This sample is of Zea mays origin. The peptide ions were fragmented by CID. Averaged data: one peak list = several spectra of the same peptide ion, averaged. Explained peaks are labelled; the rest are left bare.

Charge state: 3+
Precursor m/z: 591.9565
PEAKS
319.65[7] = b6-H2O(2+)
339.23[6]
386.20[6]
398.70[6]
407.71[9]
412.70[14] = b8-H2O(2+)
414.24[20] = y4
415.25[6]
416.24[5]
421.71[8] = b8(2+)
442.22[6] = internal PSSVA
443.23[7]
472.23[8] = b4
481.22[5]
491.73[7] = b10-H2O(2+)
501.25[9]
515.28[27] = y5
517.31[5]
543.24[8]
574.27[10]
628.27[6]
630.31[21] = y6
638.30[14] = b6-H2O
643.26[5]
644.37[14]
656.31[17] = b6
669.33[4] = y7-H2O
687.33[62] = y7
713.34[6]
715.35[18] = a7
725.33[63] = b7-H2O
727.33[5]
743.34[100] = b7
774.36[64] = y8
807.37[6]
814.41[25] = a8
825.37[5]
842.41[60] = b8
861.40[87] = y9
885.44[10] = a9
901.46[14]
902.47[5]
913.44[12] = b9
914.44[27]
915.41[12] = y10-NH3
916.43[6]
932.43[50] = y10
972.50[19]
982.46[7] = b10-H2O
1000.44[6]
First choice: MRPSPSSVASSGDTAAPR
Certainty: 0.99
Modified residues: none; Elemental formula: C71H120N24O27S; Order not shown by the fragments: M1-S4, P5-S6, A15-R18